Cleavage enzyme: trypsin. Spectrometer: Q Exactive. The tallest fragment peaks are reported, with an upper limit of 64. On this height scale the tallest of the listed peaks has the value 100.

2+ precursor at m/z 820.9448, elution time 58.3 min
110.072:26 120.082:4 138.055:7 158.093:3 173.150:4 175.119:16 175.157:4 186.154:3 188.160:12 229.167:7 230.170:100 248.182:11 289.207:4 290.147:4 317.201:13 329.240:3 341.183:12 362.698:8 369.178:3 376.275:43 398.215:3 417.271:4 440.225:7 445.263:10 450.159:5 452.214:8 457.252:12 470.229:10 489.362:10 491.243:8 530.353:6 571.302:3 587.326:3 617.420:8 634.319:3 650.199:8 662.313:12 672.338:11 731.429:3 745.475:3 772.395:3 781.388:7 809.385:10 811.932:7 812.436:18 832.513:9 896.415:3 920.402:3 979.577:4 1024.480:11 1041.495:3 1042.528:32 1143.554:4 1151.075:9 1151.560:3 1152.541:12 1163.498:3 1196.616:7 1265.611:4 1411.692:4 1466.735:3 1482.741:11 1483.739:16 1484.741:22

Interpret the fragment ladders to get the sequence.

Precursor m/z 820.9448 at 2+ works out to 1639.875 Da neutral mass.

y series, read from the C-terminus, starting from water plus a proton (19.018):
y1 376.275: +357.257 = K(+229.16)
y2 489.362: +113.087 = L/I
y3 617.420: +128.058 = Q
y4 745.475: +128.055 = Q
y5 832.513: +87.038 = S
y6 979.577: +147.064 = F
y8 1196.616: +217.039 = a mass that would fit C(+57.02) + G
Difference between MH+ and the last y ion: 444.27 = a mass that would fit N + T, or Q + S, after taking off the terminal +229.16

For the b series, read from the N-terminus and start from a proton (1.007):
b1 317.201: +316.194 = S with the terminal +229.16
b2 445.263: +128.062 = Q
b4 662.313: +217.050 = a mass that would fit C(+57.02) + G
b5 809.385: +147.072 = F
b6 896.415: +87.030 = S
b7 1024.480: +128.065 = Q
b8 1152.541: +128.061 = Q
b9 1265.611: +113.070 = L/I
From the final b ion to the whole peptide (MH+ minus water): 357.26 = K(+229.16)

Reading, N- to C-terminus: (tmt)-SQ(217.050 Da)FSQQLK(tmt) (unresolved stretches are given as masses). L is written for L/I.

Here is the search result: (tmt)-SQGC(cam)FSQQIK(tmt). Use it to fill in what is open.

217.050: GC(cam), 217.052 by calculation
The peptide's calculated mass is 1639.876 Da.

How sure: 99%
Interpreted peaks: 376.275 = y1, 489.362 = y2, 617.420 = y3, 745.475 = y4, 832.513 = y5, 979.577 = y6, 1196.616 = y8, 317.201 = b1, 445.263 = b2, 662.313 = b4, 809.385 = b5, 896.415 = b6, 1024.480 = b7, 1152.541 = b8, 1265.611 = b9, 289.207 = a1, 417.271 = a2, 634.319 = a4, 781.388 = a5, 811.932 = p-H2O 2+, 812.436 = p-NH3 2+, 120.082 = imm F, 230.170 = intact tag